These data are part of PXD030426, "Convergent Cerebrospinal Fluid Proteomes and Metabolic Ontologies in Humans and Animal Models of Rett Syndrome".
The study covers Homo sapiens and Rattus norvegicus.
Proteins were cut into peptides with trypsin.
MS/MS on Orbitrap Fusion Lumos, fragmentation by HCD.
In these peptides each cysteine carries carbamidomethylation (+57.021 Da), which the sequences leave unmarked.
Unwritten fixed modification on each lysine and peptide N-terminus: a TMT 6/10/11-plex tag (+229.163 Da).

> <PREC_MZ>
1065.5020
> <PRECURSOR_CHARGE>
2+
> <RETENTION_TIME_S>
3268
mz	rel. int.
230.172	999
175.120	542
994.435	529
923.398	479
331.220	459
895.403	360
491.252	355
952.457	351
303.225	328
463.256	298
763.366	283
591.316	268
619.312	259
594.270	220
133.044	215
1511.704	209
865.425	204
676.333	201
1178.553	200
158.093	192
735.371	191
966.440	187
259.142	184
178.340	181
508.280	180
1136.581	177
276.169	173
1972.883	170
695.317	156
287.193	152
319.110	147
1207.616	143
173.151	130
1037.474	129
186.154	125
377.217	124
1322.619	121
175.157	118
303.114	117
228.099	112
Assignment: TCQGSCAALSGLTGCTTR 0.99
Modified residues: only the fixed ones
Elemental formula: C80[13C]4H145N26[15N]O31S3
Share of listed intensity explained: 87%
Backbone bonds with an ion: 15 of 17
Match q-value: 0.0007
Neutral mass: 2128.989 Da
Order not fixed by the main ion series: A8-L9, G14-C15
What each peak is: 133.044 -> imm. C(cam), 158.093 -> y1-NH3+, 175.120 -> y1+, 230.172 -> intact tag, 259.142 -> y2-NH3+, 276.169 -> y2+, 303.114 -> int(CAA), 303.225 -> a1+, 319.110 -> int(SCA), 331.220 -> b1+, 377.217 -> y3+, 463.256 -> a2+, 491.252 -> b2+, 591.316 -> a3+, 594.270 -> y5+, 619.312 -> b3+, 676.333 -> b4+, 695.317 -> y6+, 735.371 -> a5+, 763.366 -> b5+, 865.425 -> y8+, 895.403 -> a6+, 923.398 -> b6+, 952.457 -> y9+, 966.440 -> a7+, 994.435 -> b7+, 1136.581 -> y11+, 1178.553 -> b9+, 1207.616 -> y12+, 1322.619 -> b11+, 1511.704 -> y15+